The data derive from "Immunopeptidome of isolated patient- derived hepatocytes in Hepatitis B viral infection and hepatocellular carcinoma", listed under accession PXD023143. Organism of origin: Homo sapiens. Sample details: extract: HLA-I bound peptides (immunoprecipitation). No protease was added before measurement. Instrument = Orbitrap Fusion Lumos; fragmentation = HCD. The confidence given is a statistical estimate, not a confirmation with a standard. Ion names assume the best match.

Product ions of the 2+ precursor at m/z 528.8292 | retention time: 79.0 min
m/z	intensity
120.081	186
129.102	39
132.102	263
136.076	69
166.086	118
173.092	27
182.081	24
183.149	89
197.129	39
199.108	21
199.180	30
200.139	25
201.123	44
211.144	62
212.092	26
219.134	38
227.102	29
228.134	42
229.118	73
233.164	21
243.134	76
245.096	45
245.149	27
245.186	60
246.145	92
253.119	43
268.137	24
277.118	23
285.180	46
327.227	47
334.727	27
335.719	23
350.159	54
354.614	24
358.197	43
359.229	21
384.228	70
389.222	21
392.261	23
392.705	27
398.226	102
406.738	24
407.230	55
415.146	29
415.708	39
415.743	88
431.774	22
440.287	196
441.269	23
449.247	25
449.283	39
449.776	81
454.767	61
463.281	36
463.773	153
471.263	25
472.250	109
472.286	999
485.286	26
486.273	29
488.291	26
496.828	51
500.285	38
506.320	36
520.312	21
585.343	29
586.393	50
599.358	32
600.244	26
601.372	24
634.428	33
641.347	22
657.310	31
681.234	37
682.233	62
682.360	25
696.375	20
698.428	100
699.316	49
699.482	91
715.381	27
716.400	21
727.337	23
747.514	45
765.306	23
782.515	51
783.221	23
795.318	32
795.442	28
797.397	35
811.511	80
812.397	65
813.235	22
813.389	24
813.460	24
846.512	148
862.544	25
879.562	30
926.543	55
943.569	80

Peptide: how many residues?
Its length is 9 residues.

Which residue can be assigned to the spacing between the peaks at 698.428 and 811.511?
The gap amounts to 113.083; the matching residue is leucine or isoleucine (L/I) at residue mass 113.084.

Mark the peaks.
472.286 = y8^2; 132.102 = y1; 440.287 = y4-H2O; 463.773 = y8-NH3^2; 846.512 = y7; 698.428 = b6; 246.145 = y2; 699.482 = y6; 183.149 = a2; 943.569 = y8; 811.511 = b7; 229.118 = y2-NH3; 211.144 = b2; 454.767 = b8-NH3^2; 926.543 = y8-NH3; 496.828 = prec-CH4SO^2; 782.515 = y7-CH4SO; 586.393 = y5; 245.096 = PM[Oxidation] internal; 747.514 = b7-CH4SO; 228.134 = y2-H2O; 463.281 = b8^2; 634.428 = b6-CH4SO; 599.358 = b5; 879.562 = y8-CH4SO; 486.273 = PM[Oxidation]LK internal; 585.343 = PM[Oxidation]LKV internal; 488.291 = M[Oxidation]LKV internal; 471.263 = b4; 441.269 = y4-NH3; 520.312 = prec-NH3^2; 359.229 = y3; 389.222 = M[Oxidation]LK internal

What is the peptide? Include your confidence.
LPM[Oxidation]LKVLNL
Posterior probability: 99%
Runners-up: nothing close

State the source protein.
Toll-like receptor 3 (TLR3, O15455), residues 98 to 106.